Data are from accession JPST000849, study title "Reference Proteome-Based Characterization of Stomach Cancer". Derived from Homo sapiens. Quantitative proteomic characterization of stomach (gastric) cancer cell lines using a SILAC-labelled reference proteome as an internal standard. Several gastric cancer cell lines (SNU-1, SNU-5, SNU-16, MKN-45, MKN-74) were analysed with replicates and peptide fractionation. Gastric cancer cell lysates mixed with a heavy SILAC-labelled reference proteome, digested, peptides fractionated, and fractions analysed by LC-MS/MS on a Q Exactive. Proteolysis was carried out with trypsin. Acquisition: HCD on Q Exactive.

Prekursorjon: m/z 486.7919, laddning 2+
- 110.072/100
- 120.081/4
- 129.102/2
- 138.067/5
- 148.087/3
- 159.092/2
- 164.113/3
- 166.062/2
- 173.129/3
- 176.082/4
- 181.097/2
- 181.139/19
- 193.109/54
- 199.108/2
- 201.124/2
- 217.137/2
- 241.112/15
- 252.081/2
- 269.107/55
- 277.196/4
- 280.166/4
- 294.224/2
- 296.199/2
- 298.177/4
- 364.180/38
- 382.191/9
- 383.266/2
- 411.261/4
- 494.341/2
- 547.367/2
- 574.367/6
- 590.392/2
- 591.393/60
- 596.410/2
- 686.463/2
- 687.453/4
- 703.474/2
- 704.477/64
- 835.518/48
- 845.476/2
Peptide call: HMLPTVLR[+6.0201]
How sure: 0.99
Elemental formula: C37[13C]6H75N13O10S
Calculated monoisotopic mass: 971.5682 Da
Share of listed intensity explained: 83%
Source protein: Serine/threonine-protein phosphatase 2A 65 kDa regulatory subunit A alpha isoform (PPP2R1A, P30153)
Location: 520-527
Organism: Homo sapiens
Order not shown by the fragments: T5-V6
Fragment ions:
- 110.072/100 "H immonium"
- 120.081/4 "?"
- 129.102/2 "?"
- 138.067/5 "?"
- 148.087/3 "?"
- 159.092/2 "?"
- 164.113/3 "y1-NH3"
- 166.062/2 "?"
- 173.129/3 "internal TV-CO"
- 176.082/4 "?"
- 181.097/2 "internal PT-H2O"
- 181.139/19 "y1"
- 193.109/54 "?"
- 199.108/2 "internal PT"
- 201.124/2 "internal TV"
- 217.137/2 "?"
- 241.112/15 "a2"
- 252.081/2 "?"
- 269.107/55 "b2"
- 277.196/4 "y2-NH3"
- 280.166/4 "internal PTV-H2O"
- 294.224/2 "y2"
- 296.199/2 "y5++"
- 298.177/4 "internal PTV"
- 364.180/38 "b3-H2O"
- 382.191/9 "b3"
- 383.266/2 "?"
- 411.261/4 "internal LPTV"
- 494.341/2 "y4"
- 547.367/2 "?"
- 574.367/6 "y5-NH3"
- 590.392/2 "?"
- 591.393/60 "y5"
- 596.410/2 "?"
- 686.463/2 "y6-H2O"
- 687.453/4 "y6-NH3"
- 703.474/2 "?"
- 704.477/64 "y6"
- 835.518/48 "y7"
- 845.476/2 "?"